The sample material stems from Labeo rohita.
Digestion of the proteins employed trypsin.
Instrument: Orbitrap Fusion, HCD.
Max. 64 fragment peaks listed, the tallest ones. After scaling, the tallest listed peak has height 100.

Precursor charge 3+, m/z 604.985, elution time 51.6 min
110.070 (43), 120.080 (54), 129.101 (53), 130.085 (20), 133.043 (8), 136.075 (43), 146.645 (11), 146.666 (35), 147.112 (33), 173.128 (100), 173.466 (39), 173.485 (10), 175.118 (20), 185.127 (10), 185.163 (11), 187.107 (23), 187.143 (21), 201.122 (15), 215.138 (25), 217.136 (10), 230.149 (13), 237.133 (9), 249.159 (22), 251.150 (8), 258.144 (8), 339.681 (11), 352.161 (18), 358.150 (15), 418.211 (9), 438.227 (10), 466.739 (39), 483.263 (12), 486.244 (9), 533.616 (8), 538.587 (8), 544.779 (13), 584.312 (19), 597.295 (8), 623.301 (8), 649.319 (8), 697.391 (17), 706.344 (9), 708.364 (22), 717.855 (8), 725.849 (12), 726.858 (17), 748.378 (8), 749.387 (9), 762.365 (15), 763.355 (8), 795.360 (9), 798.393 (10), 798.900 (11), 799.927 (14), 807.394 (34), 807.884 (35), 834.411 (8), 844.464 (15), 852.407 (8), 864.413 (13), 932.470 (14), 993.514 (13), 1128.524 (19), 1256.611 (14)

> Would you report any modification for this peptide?
Modifications to report: none.

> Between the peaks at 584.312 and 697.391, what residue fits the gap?
Difference 113.079, in line with leucine or isoleucine (L/I) (residue mass 113.084).

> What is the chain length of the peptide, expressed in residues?
The peptide is 15 residues long.

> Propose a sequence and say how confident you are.
DVHLDKNFFLTHAQK
Estimated confidence: almost certain, 99%
Close rivals: none in contention

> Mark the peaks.
110.070 is immonium H, 120.080 is immonium F, 129.101 is y1-H2O, 130.085 is y1-NH3, 147.112 is y1, 187.107 is a2, 258.144 is y2-NH3, 352.161 is b3, 483.263 is y4, 533.616 is y13+++, 544.779 is y9-NH3++, 584.312 is y5, 697.391 is y6, 708.364 is b6, 725.849 is b12-NH3++, 799.927 is y13++, 844.464 is y7